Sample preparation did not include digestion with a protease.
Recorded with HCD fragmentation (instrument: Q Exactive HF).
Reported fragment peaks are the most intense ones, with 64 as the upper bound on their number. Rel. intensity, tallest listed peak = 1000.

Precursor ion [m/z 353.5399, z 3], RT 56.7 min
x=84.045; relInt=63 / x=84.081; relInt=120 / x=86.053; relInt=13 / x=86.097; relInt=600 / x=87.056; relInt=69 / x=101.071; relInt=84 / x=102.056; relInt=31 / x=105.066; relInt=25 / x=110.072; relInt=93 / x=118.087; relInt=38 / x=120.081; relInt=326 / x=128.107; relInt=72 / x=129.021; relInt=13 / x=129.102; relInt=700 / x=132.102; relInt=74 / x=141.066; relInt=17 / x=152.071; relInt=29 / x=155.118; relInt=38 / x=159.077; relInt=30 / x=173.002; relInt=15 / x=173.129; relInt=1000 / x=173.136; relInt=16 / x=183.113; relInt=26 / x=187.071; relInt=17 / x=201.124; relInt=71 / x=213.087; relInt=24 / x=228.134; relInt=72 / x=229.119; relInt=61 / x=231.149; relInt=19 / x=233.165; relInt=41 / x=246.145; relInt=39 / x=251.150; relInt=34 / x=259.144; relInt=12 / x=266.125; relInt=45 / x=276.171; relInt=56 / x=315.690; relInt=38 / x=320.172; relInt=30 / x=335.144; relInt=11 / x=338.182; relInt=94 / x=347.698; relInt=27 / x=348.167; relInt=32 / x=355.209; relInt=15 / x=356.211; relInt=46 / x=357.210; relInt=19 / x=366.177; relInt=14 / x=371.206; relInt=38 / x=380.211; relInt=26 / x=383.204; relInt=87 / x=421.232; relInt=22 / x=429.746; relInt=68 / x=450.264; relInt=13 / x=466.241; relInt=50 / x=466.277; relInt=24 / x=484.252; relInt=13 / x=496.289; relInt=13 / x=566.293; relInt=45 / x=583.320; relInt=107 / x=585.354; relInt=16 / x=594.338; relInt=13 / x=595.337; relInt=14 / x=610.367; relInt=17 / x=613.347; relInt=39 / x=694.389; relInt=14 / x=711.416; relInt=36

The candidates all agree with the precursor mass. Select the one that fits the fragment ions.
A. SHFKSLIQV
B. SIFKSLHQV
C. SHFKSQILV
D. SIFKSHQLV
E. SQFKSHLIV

B.

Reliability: firm
Assigned peaks: 84.045 -> Imm-Q-NH3; 84.081 -> Imm-K-NH3; 86.097 -> Imm-L/I; 101.071 -> Imm-Q; 110.072 -> Imm-H; 118.087 -> y(1); 120.081 -> Imm-F; 173.129 -> a(2); 183.113 -> b(2)-H2O; 201.124 -> b(2); 228.134 -> y(2)-H2O; 229.119 -> y(2)-NH3; 246.145 -> y(2); 251.150 -> internal LH; 266.125 -> internal HQ; 276.171 -> internal FK; 320.172 -> internal SLH-H2O; 338.182 -> internal SLH; 347.698 -> y(6)-NH3 2+; 356.211 -> y(6) 2+; 366.177 -> y(3)-NH3; 383.204 -> y(3); 421.232 -> y(7)-NH3 2+; 429.746 -> y(7) 2+; 466.241 -> internal SLHQ; 466.277 -> internal KSLH; 496.289 -> y(4); 566.293 -> y(5)-NH3; 583.320 -> y(5); 694.389 -> y(6)-NH3; 711.416 -> y(6)